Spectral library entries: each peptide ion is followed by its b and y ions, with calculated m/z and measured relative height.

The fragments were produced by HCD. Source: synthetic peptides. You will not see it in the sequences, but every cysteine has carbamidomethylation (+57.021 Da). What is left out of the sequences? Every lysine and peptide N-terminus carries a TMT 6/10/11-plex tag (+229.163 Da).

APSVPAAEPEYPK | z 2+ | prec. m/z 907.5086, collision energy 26
BEGIN PEAKS
> 301.207|82 (b1)
> 376.276|5 (y1)
> 398.260|3 (b2)
> 473.328|87 (y2)
> 485.292|14 (b3)
> 584.361|100 (b4)
> 615.832|20 (y9(2+))
> 636.392|26 (y3)
> 665.366|2 (y10(2+))
> 681.413|1 (b5)
> 752.450|7 (b6)
> 757.409|30 (y12(2+))
> 765.434|2 (y4)
> 823.488|10 (b7)
> 862.487|70 (y5)
> 952.530|37 (b8)
> 991.530|8 (y6)
> 1062.567|5 (y7)
> 1133.604|2 (y8)
> 1178.625|10 (b10)
> 1230.657|53 (y9)
> 1329.725|2 (y10)
> 1341.689|16 (b11)
> 1513.810|21 (y12)
END PEAKS

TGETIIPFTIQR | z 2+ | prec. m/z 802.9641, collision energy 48
BEGIN PEAKS
> 175.119|52 (y1)
> 303.178|10 (y2)
> 331.218|20 (b1)
> 388.239|15 (b2)
> 416.262|8 (y3)
> 517.282|64 (b3)
> 618.330|100 (b4)
> 664.378|2 (y5)
> 731.414|47 (b5)
> 761.430|15 (y6)
> 844.498|15 (b6)
> 874.515|2 (y7)
> 987.599|2 (y8)
> 1088.646|2 (y9)
END PEAKS

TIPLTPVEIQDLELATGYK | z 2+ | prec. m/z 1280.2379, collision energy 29
BEGIN PEAKS
> 331.218|21 (b1)
> 376.276|12 (y1)
> 444.302|100 (b2)
> 539.339|5 (y2)
> 541.355|2 (b3)
> 596.361|17 (y3)
> 654.439|21 (b4)
> 697.408|18 (y4)
> 755.486|61 (b5)
> 768.445|16 (y5)
> 881.529|15 (y6)
> 902.998|5 (y14(2+))
> 951.608|6 (b7)
> 953.522|2 (y15(2+))
> 1010.572|9 (y7)
> 1058.591|22 (y17(2+))
> 1080.650|9 (b8)
> 1115.133|5 (y18(2+))
> 1123.656|22 (y8)
> 1193.734|9 (b9)
> 1238.683|8 (y9)
> 1321.793|3 (b10)
> 1366.742|12 (y10)
> 1436.820|15 (b11)
> 1479.826|8 (y11)
> 1549.904|3 (b12)
> 1608.868|7 (y12)
> 1678.946|8 (b13)
> 1707.937|1 (y13)
> 1792.031|4 (b14)
> 1804.989|42 (y14)
> 1863.068|6 (b15)
> 1906.037|8 (y15)
> 1964.115|3 (b16)
END PEAKS

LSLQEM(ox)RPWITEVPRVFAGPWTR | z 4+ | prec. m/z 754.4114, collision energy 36
BEGIN PEAKS
> 175.119|38 (y1)
> 343.254|15 (b1)
> 430.286|15 (b2)
> 543.370|23 (b3)
> 552.308|15 (b7(2+))
> 593.828|15 (y10(2+))
> 616.320|15 (y5)
> 643.362|100 (y11(2+))
> 671.429|23 (b4)
> 687.357|23 (y6)
> 690.046|8 (y17(3+))
> 707.883|8 (y12(2+))
> 750.416|15 (b10(2+))
> 758.407|23 (y13(2+))
> 800.472|54 (b5)
> 814.949|15 (y14(2+))
> 819.449|23 (b19(3+))
> 865.461|31 (b12(2+))
> 907.989|8 (y15(2+))
> 914.995|8 (b13(2+))
> 933.494|46 (y8)
> 947.507|15 (b6)
> 956.515|92 (y16(2+))
END PEAKS

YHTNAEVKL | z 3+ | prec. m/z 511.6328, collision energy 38
BEGIN PEAKS
> 132.102|2 (y1)
> 265.650|35 (b2(2+))
> 316.174|27 (b3(2+))
> 373.195|65 (b4(2+))
> 393.234|44 (b1)
> 408.714|46 (b5(2+))
> 473.235|20 (b6(2+))
> 489.360|100 (y2)
> 530.292|47 (b2)
> 588.428|57 (y3)
> 631.340|8 (b3)
> 717.471|30 (y4)
> 745.383|7 (b4)
> 788.508|17 (y5)
> 816.420|3 (b5)
> 902.551|8 (y6)
> 945.463|5 (b6)
END PEAKS

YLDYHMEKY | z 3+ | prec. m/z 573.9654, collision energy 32
BEGIN PEAKS
> 182.081|1 (y1)
> 393.234|4 (b1)
> 461.237|28 (b5(2+))
> 468.744|22 (y5(2+))
> 506.318|5 (b2)
> 526.757|5 (b6(2+))
> 539.339|22 (y2)
> 550.276|28 (y6(2+))
> 591.279|10 (b7(2+))
> 621.345|100 (b3)
> 664.331|2 (y8(2+))
> 668.382|43 (y3)
> 784.408|62 (b4)
> 799.422|67 (y4)
> 921.467|4 (b5)
> 936.481|3 (y5)
END PEAKS